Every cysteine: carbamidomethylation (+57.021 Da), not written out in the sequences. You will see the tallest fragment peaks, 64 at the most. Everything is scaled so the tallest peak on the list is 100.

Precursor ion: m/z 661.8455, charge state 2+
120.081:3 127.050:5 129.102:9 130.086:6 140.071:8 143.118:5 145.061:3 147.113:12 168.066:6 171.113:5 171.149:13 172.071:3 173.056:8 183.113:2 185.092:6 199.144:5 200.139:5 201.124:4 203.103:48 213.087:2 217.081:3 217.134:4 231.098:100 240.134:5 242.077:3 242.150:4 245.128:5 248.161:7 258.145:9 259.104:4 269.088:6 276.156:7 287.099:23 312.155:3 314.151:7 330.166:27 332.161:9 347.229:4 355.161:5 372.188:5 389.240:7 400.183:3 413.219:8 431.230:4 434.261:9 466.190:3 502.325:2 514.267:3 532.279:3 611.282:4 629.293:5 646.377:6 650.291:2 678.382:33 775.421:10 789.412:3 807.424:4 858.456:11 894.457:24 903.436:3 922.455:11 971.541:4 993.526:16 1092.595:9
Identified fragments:
y1 147.113
y2 248.161
y3 347.229
y4 434.261
y6 678.382
y7 807.424
y8 894.457
y9 993.526
y10 1092.595
b2 231.098
b3 330.166
y1-H2O 129.102
y1-NH3 130.086
y7-H2O 789.412
b2-H2O 213.087
b3-H2O 312.155
a2 203.103
internal VV-CO 171.149
internal VT-H2O 183.113
internal VV 199.144
internal VT 201.124
internal SE 217.081
internal PF-CO 217.134
internal PF 245.128
internal PFS-H2O 314.151
internal PFS 332.161
internal PFSV 431.230
internal PFSVT 532.279
imm(F) 120.081
Proposed peptides:
  TEVVSEPFSVTK (99%)
Explained intensity: 65%

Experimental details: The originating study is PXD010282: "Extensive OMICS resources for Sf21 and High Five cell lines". The study's record names Spodoptera frugiperda and Trichoplusia ni. Digested with trypsin. The software merged each recognised isotope cluster into one peak at charge 1.